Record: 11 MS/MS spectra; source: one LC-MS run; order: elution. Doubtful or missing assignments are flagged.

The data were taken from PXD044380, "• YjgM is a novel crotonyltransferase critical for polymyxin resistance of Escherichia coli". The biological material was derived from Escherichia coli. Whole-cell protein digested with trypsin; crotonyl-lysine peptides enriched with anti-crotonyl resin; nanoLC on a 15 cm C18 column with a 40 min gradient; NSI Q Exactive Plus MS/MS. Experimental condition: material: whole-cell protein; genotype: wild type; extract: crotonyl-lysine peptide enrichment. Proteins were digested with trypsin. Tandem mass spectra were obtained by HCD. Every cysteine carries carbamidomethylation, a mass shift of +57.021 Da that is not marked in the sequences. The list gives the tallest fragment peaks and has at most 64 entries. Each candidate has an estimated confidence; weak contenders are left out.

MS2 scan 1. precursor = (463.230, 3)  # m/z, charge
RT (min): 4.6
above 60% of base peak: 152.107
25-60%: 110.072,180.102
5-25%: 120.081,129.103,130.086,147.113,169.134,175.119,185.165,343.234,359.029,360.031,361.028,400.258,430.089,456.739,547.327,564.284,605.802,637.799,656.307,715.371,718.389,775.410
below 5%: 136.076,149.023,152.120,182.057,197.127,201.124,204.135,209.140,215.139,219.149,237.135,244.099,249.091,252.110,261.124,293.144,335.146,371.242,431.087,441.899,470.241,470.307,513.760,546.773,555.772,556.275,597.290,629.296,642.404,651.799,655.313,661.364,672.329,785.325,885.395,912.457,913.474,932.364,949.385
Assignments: 147.113 [y1 +K], 343.234 [y2 +K[+68.0262]], 661.364 [y5 +GNF], 718.389 [y6 +G], 775.410 [y7 +G], 456.739 [y8^2+ +H], 513.760 [y9^2+ +N], 564.284 [y10^2+ +T], 637.799 [y11^2+ +M[+15.9949]], 261.124 [b2 +LM[+15.9949]], 129.103 [y1-18], 130.086 [y1-17], 555.772 [y10-17^2+], 605.802 [y11-64^2+], 197.127 [b2-64], 441.899 [parent-64^3+], 252.110 [internal HGG], 110.072 [imm(H)], 120.081 [imm(F)], 556.275 [y10-17^2+ M+1]
Peptide candidates:
  LM[+15.9949]TNHGGGNFK[+68.0262]K, 99%
Mods: oxidation on M2 and crotonylation on K11
Calculated monoisotopic mass: 1386.6714 Da
Explained intensity: 38%
Backbone bonds with an ion: 9 of 11

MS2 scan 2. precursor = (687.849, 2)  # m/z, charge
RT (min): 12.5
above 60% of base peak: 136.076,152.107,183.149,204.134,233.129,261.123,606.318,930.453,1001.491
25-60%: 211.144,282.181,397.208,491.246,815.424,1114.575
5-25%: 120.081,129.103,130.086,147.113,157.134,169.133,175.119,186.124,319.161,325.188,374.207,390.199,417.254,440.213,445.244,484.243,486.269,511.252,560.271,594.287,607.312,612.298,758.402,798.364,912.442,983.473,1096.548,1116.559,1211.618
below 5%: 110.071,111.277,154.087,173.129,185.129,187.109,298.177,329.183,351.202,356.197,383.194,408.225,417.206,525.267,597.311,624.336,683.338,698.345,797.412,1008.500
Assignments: 147.113 [y1 +K], 204.134 [y2 +G], 319.161 [y3 +D], 390.199 [y4 +A], 491.246 [y5 +T], 758.402 [y7 +AK[+68.0262]], 815.424 [y8 +G], 930.453 [y9 +D], 1001.491 [y10 +A], 1114.575 [y11 +L], 1211.618 [y12 +P], 606.318 [y12^2+], 261.123 [b2 +YP], 374.207 [b3 +L], 445.244 [b4 +A], 560.271 [b5 +D], 129.103 [y1-18], 130.086 [y1-17], 186.124 [y2-18], 187.109 [y2-17], 797.412 [y8-18], 912.442 [y9-18], 983.473 [y10-18], 597.311 [y12-18^2+], 356.197 [b3-18], 484.243 [b9-18^2+], 233.129 [a2], 157.134 [internal LA-28], 183.149 [internal PL-28], 185.129 [internal LA], 211.144 [internal PL], 282.181 [internal PLA], 298.177 [internal K[+68.0262]T], 325.188 [internal GAK[+68.0262]], 397.208 [internal PLAD], 440.213 [internal DGAK[+68.0262]], 525.267 [internal PLADGA], 136.076 [imm(Y)]
Peptide candidates:
  YPLADGAK[+68.0262]TADGK, 99%
Mods: crotonylation on K8
Calculated monoisotopic mass: 1373.6827 Da
Explained intensity: 83%
Backbone bonds with an ion: 11 of 12

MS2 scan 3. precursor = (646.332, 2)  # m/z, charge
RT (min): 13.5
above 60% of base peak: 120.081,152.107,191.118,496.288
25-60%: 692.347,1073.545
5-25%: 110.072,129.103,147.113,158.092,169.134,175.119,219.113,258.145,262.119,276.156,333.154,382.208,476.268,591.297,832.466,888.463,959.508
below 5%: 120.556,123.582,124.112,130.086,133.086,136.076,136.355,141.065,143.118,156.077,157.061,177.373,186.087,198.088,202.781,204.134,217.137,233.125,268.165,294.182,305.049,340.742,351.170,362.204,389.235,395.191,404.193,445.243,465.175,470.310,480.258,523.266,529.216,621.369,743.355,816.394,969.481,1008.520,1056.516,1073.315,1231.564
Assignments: 147.113 [y1 +K], 276.156 [y2 +E], 389.235 [y3 +I], 476.268 [y4 +S], 591.297 [y5 +D], 692.347 [y6 +T], 888.463 [y7 +K[+68.0262]], 959.508 [y8 +A], 480.258 [y8^2+], 1073.545 [y9 +N], 219.113 [b2 +AF], 333.154 [b3 +N], 404.193 [b4 +A], 816.394 [b7 +K[+68.0262]TD], 129.103 [y1-18], 130.086 [y1-17], 258.145 [y2-18], 1056.516 [y9-17], 191.118 [a2], 158.092 [internal NA-28], 186.087 [internal NA], 262.119 [internal FN], 268.165 [internal AK[+68.0262]], 382.208 [internal NAK[+68.0262]], 120.081 [imm(F)]
Peptide candidates:
  AFNAK[+68.0262]TDSIEK, 99%
Mods: crotonylation on K5
Calculated monoisotopic mass: 1290.6456 Da
Explained intensity: 57%
Backbone bonds with an ion: 9 of 10

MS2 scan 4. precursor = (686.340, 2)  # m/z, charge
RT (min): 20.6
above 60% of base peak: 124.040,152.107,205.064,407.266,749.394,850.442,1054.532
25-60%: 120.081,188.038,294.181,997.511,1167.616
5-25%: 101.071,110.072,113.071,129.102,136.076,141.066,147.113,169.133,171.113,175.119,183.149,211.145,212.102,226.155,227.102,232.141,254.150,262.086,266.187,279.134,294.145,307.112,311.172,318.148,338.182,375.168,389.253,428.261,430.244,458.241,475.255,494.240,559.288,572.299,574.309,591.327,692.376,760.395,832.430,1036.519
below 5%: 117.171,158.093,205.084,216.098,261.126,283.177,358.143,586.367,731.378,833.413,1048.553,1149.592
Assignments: 175.119 [y1 +R], 232.141 [y2 +G], 428.261 [y3 +K[+68.0262]], 591.327 [y4 +Y], 692.376 [y5 +T], 749.394 [y6 +G], 850.442 [y7 +T], 997.511 [y8 +F], 1054.532 [y9 +G], 1167.616 [y10 +L], 205.064 [b2 +GM[+15.9949]], 318.148 [b3 +L], 375.168 [b4 +G], 158.093 [y1-17], 731.378 [y6-18], 832.430 [y7-18], 833.413 [y7-17], 1036.519 [y9-18], 141.066 [b2-64], 254.150 [b3-64], 311.172 [b4-64], 458.241 [b5-64], 559.288 [b6-64], 171.113 [internal LG], 261.126 [internal M[+15.9949]L], 120.081 [imm(F)], 136.076 [imm(Y)]
Peptide candidates:
  GM[+15.9949]LGFTGTYK[+68.0262]GR, 99%
Mods: oxidation on M2 and crotonylation on K10
Calculated monoisotopic mass: 1370.6653 Da
Explained intensity: 51%
Backbone bonds with an ion: 10 of 11

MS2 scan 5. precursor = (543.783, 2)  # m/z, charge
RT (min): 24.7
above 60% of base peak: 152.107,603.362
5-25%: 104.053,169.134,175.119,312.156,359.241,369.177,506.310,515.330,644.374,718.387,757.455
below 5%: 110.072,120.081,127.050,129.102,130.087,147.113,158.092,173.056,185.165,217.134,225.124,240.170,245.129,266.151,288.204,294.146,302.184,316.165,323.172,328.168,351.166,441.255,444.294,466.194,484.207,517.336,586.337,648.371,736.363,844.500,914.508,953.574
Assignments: 175.119 [y1 +R], 288.204 [y2 +L], 359.241 [y3 +A], 506.310 [y4 +F], 603.362 [y5 +P], 302.184 [y5^2+], 718.387 [y6 +D], 914.508 [y7 +K[+68.0262]], 173.056 [b2 +GD], 369.177 [b3 +K[+68.0262]], 484.207 [b4 +D], 158.092 [y1-17], 586.337 [y5-17], 351.166 [b3-18], 466.194 [b4-18], 217.134 [internal PF-28], 245.129 [internal PF], 312.156 [internal DK[+68.0262]], 316.165 [internal PFA], 120.081 [imm(F)]
Peptide candidates:
  GDK[+68.0262]DPFALR, 99%
Mods: crotonylation on K3
Calculated monoisotopic mass: 1085.5506 Da
Explained intensity: 47%
Backbone bonds with an ion: 7 of 8

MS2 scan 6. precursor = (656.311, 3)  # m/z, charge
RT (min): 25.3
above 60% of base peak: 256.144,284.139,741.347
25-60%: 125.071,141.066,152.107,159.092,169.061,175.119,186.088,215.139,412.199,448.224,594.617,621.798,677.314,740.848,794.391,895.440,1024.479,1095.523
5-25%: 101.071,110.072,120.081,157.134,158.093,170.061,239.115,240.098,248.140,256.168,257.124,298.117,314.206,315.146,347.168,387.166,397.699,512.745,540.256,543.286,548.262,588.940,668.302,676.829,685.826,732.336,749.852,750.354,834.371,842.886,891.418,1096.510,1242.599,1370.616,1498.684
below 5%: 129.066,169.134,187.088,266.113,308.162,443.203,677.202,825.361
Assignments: 175.119 [y1 +R], 347.168 [y3 +GD], 543.286 [y4 +K[+68.0262]], 794.391 [y6 +HN], 397.699 [y6^2+], 895.440 [y7 +T], 448.224 [y7^2+], 1024.479 [y8 +E], 512.745 [y8^2+], 1095.523 [y9 +A], 548.262 [y9^2+], 1242.599 [y10 +F], 621.798 [y10^2+], 685.826 [y11^2+ +Q], 749.852 [y12^2+ +Q], 842.886 [y13^2+ +W], 891.418 [y14^2+ +P], 594.617 [y14^3+], 186.088 [b2 +AN], 676.829 [y11-18^2+], 677.314 [y11-17^2+], 740.848 [y12-18^2+], 741.347 [y12-17^2+], 169.061 [b2-17], 266.113 [b3-17], 158.093 [a2], 239.115 [internal TH], 256.144 [internal PW-28], 257.124 [internal QQ], 284.139 [internal PW], 315.146 [internal WQ], 412.199 [internal PWQ], 443.203 [internal WQQ], 540.256 [internal PWQQ], 101.071 [imm(Q)], 110.072 [imm(H)], 120.081 [imm(F)], 159.092 [imm(W)], 750.354 [y12^2+ M+1]
Peptide candidates:
  ANPWQQFAETHNK[+68.0262]GDR, 99%
Mods: crotonylation on K13
Calculated monoisotopic mass: 1965.9082 Da
Explained intensity: 74%
Backbone bonds with an ion: 12 of 15

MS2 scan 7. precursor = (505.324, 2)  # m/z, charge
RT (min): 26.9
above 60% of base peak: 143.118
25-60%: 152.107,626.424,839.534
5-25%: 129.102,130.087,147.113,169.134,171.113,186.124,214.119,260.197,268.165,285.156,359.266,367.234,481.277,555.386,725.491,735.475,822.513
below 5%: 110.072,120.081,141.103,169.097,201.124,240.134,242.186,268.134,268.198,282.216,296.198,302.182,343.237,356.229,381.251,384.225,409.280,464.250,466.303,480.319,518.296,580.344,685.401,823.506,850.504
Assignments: 147.113 [y1 +K], 260.197 [y2 +L], 359.266 [y3 +V], 555.386 [y4 +K[+68.0262]], 626.424 [y5 +A], 725.491 [y6 +V], 839.534 [y7 +N], 171.113 [b2 +GI], 285.156 [b3 +N], 384.225 [b4 +V], 129.102 [y1-18], 130.087 [y1-17], 242.186 [y2-18], 822.513 [y7-17], 143.118 [a2], 356.229 [a4], 186.124 [internal NV-28], 214.119 [internal NV], 268.165 [internal AK[+68.0262]], 296.198 [internal K[+68.0262]V], 367.234 [internal VAK[+68.0262]], 409.280 [internal K[+68.0262]VL], 466.303 [internal VAK[+68.0262]V], 480.319 [internal AK[+68.0262]VL], 481.277 [internal NVAK[+68.0262]]
Peptide candidates:
  GINVAK[+68.0262]VLK, 99%
Mods: crotonylation on K6
Calculated monoisotopic mass: 1008.6332 Da
Explained intensity: 79%
Backbone bonds with an ion: 7 of 8

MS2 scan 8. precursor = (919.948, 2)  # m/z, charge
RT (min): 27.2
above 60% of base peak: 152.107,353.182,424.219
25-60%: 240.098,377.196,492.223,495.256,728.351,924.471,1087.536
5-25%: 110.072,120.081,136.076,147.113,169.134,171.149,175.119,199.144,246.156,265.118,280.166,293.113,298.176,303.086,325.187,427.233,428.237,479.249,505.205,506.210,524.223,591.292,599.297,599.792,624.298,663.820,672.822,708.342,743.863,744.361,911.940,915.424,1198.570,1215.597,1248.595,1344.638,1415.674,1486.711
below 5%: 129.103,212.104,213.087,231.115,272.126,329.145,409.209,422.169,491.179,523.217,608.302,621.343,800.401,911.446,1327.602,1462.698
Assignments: 175.119 [y1 +R], 246.156 [y2 +A], 377.196 [y3 +M], 492.223 [y4 +D], 591.292 [y5 +V], 728.351 [y6 +H], 924.471 [y7 +K[+68.0262]], 1087.536 [y8 +Y], 1215.597 [y9 +Q], 608.302 [y9^2+], 1344.638 [y10 +E], 672.822 [y10^2+], 1415.674 [y11 +A], 708.342 [y11^2+], 1486.711 [y12 +A], 743.863 [y12^2+], 800.401 [y13^2+ +L], 240.098 [b2 +[-17.0265]-QQ], 353.182 [b3 +L], 424.219 [b4 +A], 495.256 [b5 +A], 624.298 [b6 +E], 915.424 [b8 +QY], 1248.595 [b10 +K[+68.0262]H], 1462.698 [b12 +VD], 1198.570 [y9-17], 599.297 [y9-18^2+], 599.792 [y9-17^2+], 1327.602 [y10-17], 663.820 [y10-18^2+], 212.104 [a2], 325.187 [a3], 272.126 [internal AAE], 329.145 [internal AEQ], 110.072 [imm(H)], 136.076 [imm(Y)], 744.361 [y12^2+ M+1]
Peptide candidates:
  [-17.0265]-QQLAAEQYK[+68.0262]HVDMAR, 99%
Mods: cyclisation to pyroglutamate on the N-terminus and crotonylation on K9
Calculated monoisotopic mass: 1837.8781 Da
Explained intensity: 70%
Backbone bonds with an ion: 13 of 14

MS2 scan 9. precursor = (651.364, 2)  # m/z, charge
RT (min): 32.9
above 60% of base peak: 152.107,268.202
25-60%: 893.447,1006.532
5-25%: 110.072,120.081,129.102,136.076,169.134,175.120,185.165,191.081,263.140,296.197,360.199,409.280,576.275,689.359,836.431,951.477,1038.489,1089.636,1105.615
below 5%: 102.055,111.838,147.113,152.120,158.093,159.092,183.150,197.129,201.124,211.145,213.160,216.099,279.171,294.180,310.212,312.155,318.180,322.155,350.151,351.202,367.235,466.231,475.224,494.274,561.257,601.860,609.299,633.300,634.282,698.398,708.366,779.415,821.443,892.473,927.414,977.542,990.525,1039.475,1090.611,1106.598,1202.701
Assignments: 175.120 [y1 +R], 360.199 [y4 +AGG], 475.224 [y5 +D], 576.275 [y6 +T], 689.359 [y7 +I], 836.431 [y8 +F], 893.447 [y9 +G], 1006.532 [y10 +L], 296.197 [b2 +K[+68.0262]V], 409.280 [b3 +L], 158.093 [y1-17], 279.171 [b2-17], 169.134 [a1], 268.202 [a2], 185.165 [internal VL-28], 213.160 [internal VL], 318.180 [internal LGF], 120.081 [imm(F)]
Peptide candidates:
  K[+68.0262]VLGFITDAGGR, 99%
Mods: crotonylation on K1
Calculated monoisotopic mass: 1300.7139 Da
Explained intensity: 54%
Backbone bonds with an ion: 8 of 11

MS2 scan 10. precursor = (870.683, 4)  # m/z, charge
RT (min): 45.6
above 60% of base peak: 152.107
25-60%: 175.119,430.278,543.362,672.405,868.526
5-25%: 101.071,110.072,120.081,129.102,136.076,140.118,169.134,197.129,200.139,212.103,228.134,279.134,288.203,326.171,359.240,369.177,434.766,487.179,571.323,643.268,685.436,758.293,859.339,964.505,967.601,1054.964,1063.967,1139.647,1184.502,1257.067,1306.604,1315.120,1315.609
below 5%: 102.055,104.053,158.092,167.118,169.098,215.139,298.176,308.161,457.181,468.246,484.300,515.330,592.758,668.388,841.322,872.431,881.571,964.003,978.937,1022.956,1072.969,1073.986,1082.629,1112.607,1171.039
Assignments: 175.119 [y1 +R], 288.203 [y2 +I], 359.240 [y3 +A], 430.278 [y4 +A], 543.362 [y5 +L], 672.405 [y6 +E], 868.526 [y7 +K[+68.0262]], 434.766 [y7^2+], 967.601 [y8 +V], 484.300 [y8^2+], 1082.629 [y9 +D], 1139.647 [y10 +G], 668.388 [y12^2+ +PV], 487.179 [b4], 643.268 [b6 +GV], 758.293 [b7 +D], 859.339 [b8 +T], 1184.502 [b11 +PID], 592.758 [b11^2+], 978.937 [b18^2+], 1072.969 [b20^2+ +ST], 1171.039 [b22^2+ +PV], 1257.067 [b24^2+ +GD], 1306.604 [b25^2+ +V], 158.092 [y1-17], 841.322 [b8-18], 1063.967 [b20-18^2+], 169.134 [internal PV-28], 197.129 [internal PV], 200.139 [internal LN-28], 228.134 [internal LN], 298.176 [internal TPV], 308.161 [internal K[+68.0262]E-18], 326.171 [internal K[+68.0262]E], 369.177 [internal PVGD], 468.246 [internal GDVK[+68.0262]], 102.055 [imm(E)], 104.053 [imm(M)], 110.072 [imm(H)], 136.076 [imm(Y)]
Peptide candidates:
  MAM[+15.9949]HGVDTPIDYLNSHGTSTPVGDVK[+68.0262]ELAAIR, 55%
  M[+15.9949]AMHGVDTPIDYLNSHGTSTPVGDVK[+68.0262]ELAAIR, 40%

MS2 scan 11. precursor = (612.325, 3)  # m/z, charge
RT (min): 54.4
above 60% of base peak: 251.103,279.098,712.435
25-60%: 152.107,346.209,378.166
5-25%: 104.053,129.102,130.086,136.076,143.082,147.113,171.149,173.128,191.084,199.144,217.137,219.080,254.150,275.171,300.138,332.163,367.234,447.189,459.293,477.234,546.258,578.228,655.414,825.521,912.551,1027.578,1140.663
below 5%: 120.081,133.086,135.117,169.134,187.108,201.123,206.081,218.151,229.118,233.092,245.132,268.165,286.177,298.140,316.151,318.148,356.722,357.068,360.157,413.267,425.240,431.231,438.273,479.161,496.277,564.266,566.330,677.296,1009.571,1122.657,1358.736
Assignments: 147.113 [y1 +K], 218.151 [y2 +A], 275.171 [y3 +G], 346.209 [y4 +A], 459.293 [y5 +L], 655.414 [y6 +K[+68.0262]], 712.435 [y7 +G], 356.722 [y7^2+], 825.521 [y8 +L], 413.267 [y8^2+], 912.551 [y9 +S], 1027.578 [y10 +D], 1140.663 [y11 +L], 1358.736 [y13 +SM], 279.098 [b2 +DY], 378.166 [b3 +V], 477.234 [b4 +V], 564.266 [b5 +S], 129.102 [y1-18], 130.086 [y1-17], 201.123 [y2-17], 1009.571 [y10-18], 1122.657 [y11-18], 360.157 [b3-18], 546.258 [b5-18], 677.296 [b6-18], 251.103 [a2], 171.149 [internal VV-28], 187.108 [internal VS], 191.084 [internal SM-28], 199.144 [internal VV], 217.137 [internal ML-28], 219.080 [internal SM], 229.118 [internal LD], 245.132 [internal ML], 254.150 [internal GK[+68.0262]], 268.165 [internal VVS-18], 286.177 [internal VVS], 298.140 [internal LDS-18], 300.138 [internal VSM-18], 316.151 [internal LDS], 318.148 [internal VSM], 332.163 [internal SML], 367.234 [internal LGK[+68.0262]], 431.231 [internal VSML], 438.273 [internal GK[+68.0262]LA], 447.189 [internal SMLD], 104.053 [imm(M)], 136.076 [imm(Y)]
Peptide candidates:
  DYVVSMLDSLGK[+68.0262]LAGAK, 99%
Mods: crotonylation on K12
Calculated monoisotopic mass: 1833.9546 Da
Explained intensity: 86%
Backbone bonds with an ion: 15 of 16